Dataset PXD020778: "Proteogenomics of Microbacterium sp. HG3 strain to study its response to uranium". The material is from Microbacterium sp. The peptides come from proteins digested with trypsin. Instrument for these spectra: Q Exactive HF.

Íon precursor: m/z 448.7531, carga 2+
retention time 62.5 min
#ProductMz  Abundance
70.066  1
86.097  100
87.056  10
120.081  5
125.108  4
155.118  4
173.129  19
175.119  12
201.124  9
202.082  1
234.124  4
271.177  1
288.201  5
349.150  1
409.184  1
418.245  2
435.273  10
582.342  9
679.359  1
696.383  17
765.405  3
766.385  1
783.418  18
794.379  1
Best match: LSNFFLR - 0.99
Mass error: +0.1 ppm; Matched intensity: 94%; Bond coverage: 6 of 6; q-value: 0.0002; Measured neutral mass: 895.492 Da
Fragment annotation:
ion	m/z
L/I immonium	86.097
N immonium	87.056
F immonium	120.081
a2	173.129
y1	175.119
b2	201.124
SN internal	202.082
y2-NH3	271.177
y2	288.201
SNF internal	349.150
NFF internal	409.184
y3-NH3	418.245
y3	435.273
y4	582.342
y5-NH3	679.359
y5	696.383
y6-H2O	765.405
y6-NH3	766.385
y6	783.418